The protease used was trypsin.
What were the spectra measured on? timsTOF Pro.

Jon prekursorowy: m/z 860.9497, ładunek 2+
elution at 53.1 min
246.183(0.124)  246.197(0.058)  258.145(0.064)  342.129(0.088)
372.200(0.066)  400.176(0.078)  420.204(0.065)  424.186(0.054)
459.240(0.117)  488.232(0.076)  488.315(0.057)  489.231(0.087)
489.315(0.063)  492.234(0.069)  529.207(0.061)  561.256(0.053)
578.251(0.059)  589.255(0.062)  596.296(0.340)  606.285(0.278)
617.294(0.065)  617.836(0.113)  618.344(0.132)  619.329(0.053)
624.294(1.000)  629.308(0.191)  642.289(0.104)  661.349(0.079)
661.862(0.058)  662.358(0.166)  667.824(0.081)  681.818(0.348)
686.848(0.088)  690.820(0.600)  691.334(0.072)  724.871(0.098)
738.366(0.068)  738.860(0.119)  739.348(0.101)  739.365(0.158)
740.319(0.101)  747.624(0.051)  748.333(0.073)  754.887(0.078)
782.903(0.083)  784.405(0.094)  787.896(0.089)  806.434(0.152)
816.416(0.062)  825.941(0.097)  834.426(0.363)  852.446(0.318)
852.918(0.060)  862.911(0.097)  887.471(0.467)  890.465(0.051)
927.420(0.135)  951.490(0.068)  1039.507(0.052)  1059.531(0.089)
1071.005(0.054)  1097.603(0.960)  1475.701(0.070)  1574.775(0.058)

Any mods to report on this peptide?
Yes, record propionamide on C11.

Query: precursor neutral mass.
Neutral mass = 2 × (m/z − 1.00728) = 1719.885 Da.

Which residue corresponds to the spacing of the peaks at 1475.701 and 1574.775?
A gap of 99.074 fits valine (V), residue mass 99.068.

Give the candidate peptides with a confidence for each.
GVGWSHPLPQC(pam)EIVK
Match confidence: 99%

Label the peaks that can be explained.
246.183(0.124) [y2]  246.197(0.058) [unknown]  258.145(0.064) [unknown]  342.129(0.088) [unknown]
372.200(0.066) [unknown]  400.176(0.078) [unknown]  420.204(0.065) [unknown]  424.186(0.054) [unknown]
459.240(0.117) [unknown]  488.232(0.076) [unknown]  488.315(0.057) [y4]  489.231(0.087) [unknown]
489.315(0.063) [unknown]  492.234(0.069) [unknown]  529.207(0.061) [int. PQC(pam)E]  561.256(0.053) [unknown]
578.251(0.059) [unknown]  589.255(0.062) [unknown]  596.296(0.340) [a6]  606.285(0.278) [b6-H2O]
617.294(0.065) [b11++]  617.836(0.113) [y10++]  618.344(0.132) [unknown]  619.329(0.053) [unknown]
624.294(1.000) [b6]  629.308(0.191) [unknown]  642.289(0.104) [int. PQC(pam)EI]  661.349(0.079) [y11++]
661.862(0.058) [unknown]  662.358(0.166) [y5]  667.824(0.081) [unknown]  681.818(0.348) [b12++]
686.848(0.088) [unknown]  690.820(0.600) [unknown]  691.334(0.072) [unknown]  724.871(0.098) [unknown]
738.366(0.068) [b13++]  738.860(0.119) [unknown]  739.348(0.101) [int. PLPQC(pam)E]  739.365(0.158) [unknown]
740.319(0.101) [unknown]  747.624(0.051) [unknown]  748.333(0.073) [unknown]  754.887(0.078) [unknown]
782.903(0.083) [y13++]  784.405(0.094) [unknown]  787.896(0.089) [b14++]  806.434(0.152) [a8]
816.416(0.062) [b8-H2O]  825.941(0.097) [unknown]  834.426(0.363) [b8]  852.446(0.318) [prec-NH3++]
852.918(0.060) [unknown]  862.911(0.097) [unknown]  887.471(0.467) [y7]  890.465(0.051) [unknown]
927.420(0.135) [unknown]  951.490(0.068) [unknown]  1039.507(0.052) [unknown]  1059.531(0.089) [b10]
1071.005(0.054) [unknown]  1097.603(0.960) [y9]  1475.701(0.070) [b13]  1574.775(0.058) [b14]

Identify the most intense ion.
m/z: 624.294 | Ion: b6 | Description: the first 6 residues (GVGWSH), charge 1+

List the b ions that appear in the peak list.
b6, b8, b10, b11, b12, b13 and b14.

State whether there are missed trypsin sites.
No site was missed.

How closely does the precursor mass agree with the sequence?
The error is +4.8 ppm, given a calculated m/z of 860.9456.